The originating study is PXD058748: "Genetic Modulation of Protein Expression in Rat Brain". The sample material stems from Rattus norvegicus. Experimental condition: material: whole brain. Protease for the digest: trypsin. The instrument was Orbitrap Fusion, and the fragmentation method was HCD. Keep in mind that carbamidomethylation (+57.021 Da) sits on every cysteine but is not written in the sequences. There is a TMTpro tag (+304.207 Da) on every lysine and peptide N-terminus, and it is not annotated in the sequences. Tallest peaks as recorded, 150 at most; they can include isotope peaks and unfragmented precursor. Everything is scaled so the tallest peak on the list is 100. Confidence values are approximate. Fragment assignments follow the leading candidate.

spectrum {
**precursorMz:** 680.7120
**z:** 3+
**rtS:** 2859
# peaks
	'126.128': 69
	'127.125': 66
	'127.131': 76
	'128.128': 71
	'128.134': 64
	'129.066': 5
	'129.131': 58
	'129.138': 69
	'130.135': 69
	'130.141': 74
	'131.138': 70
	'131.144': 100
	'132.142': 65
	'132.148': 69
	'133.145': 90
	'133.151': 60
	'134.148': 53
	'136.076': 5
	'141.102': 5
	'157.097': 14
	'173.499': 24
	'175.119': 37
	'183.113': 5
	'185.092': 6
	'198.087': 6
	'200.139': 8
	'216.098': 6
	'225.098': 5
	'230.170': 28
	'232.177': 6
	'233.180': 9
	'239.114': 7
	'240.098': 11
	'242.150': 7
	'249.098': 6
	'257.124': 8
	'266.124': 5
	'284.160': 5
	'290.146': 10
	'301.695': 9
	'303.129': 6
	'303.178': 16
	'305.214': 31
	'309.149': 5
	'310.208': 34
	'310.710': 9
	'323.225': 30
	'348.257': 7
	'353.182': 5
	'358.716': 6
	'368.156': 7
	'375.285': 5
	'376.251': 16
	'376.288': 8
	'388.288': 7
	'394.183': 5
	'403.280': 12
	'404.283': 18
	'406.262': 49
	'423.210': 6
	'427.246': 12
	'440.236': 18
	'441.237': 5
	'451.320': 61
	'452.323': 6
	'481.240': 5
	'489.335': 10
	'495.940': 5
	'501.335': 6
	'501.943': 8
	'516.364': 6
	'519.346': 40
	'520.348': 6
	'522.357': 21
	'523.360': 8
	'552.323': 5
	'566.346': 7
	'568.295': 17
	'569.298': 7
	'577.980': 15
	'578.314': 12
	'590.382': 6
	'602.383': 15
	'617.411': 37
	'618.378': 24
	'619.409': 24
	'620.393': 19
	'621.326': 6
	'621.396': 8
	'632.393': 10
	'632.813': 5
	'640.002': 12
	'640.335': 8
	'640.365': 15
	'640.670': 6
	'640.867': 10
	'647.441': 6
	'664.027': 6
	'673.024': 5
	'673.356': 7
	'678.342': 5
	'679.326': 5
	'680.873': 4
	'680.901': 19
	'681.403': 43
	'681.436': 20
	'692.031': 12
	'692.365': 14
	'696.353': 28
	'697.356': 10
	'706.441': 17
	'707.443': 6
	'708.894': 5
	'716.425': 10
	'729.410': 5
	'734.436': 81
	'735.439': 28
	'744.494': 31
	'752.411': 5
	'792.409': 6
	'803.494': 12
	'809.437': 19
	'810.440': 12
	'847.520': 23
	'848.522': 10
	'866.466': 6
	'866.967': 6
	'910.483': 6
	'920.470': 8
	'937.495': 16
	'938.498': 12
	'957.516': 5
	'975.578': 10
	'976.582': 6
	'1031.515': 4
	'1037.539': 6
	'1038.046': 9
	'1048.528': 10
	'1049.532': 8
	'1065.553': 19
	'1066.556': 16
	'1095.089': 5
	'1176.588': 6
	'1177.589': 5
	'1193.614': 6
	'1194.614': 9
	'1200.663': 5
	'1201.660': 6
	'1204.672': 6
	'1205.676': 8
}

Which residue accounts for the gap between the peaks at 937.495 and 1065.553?
Gap 128.058: glutamine (Q), residue mass 128.059.

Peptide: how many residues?
14 residues in total.

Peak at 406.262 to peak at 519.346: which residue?
The residue matching the gap of 113.084 is leucine or isoleucine (L/I), residue mass 113.084.

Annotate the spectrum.
* 175.119 = y1 +R
* 303.178 = y2 +Q
* 440.236 = y3 +H
* 568.295 = y4 +Q
* 696.353 = y5 +Q
* 809.437 = y6 +I
* 937.495 = y7 +Q
* 1065.553 = y8 +Q
* 1193.614 = y9 +Q
* 406.262 = b1 +T
* 519.346 = b2 +I
* 620.393 = b3 +T
* 734.436 = b4 +N
* 847.520 = b5 +L
* 975.578 = b6 +Q
* 423.210 = y3-NH3
* 792.409 = y6-NH3
* 920.470 = y7-NH3
* 1048.528 = y8-NH3
* 1176.588 = y9-NH3
* 501.335 = b2-H2O
* 602.383 = b3-H2O
* 716.425 = b4-H2O
* 706.441 = a4
* 394.183 = QQH internal
* 305.214 = intact tag
* 126.128 = tag reporter
* 127.125 = tag reporter
* 127.131 = tag reporter
* 128.128 = tag reporter
* 128.134 = tag reporter
* 129.131 = tag reporter
* 129.138 = tag reporter
* 130.135 = tag reporter
* 130.141 = tag reporter
* 131.138 = tag reporter
* 131.144 = tag reporter
* 132.142 = tag reporter
* 132.148 = tag reporter
* 133.145 = tag reporter
* 133.151 = tag reporter
* 134.148 = tag reporter
* 441.237 = y3 isotope
* 520.348 = b2 isotope
* 569.298 = y4 isotope
* 621.396 = b3 isotope
* 697.356 = y5 isotope
* 707.443 = a4 isotope
* 735.439 = b4 isotope
* 810.440 = y6 isotope
* 848.522 = b5 isotope
* 938.498 = y7 isotope
* 976.582 = b6 isotope
* 1049.532 = y8-NH3 isotope
* 1066.556 = y8 isotope
* 1177.589 = y9-NH3 isotope

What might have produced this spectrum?
TITNLQQQIQQHQR (prob. 0.99)

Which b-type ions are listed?
b1, b2, b3, b4, b5 and b6.

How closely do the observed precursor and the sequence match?
The theoretical m/z is 680.7138, which gives an error of -2.7 ppm.

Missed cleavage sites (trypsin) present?
Zero.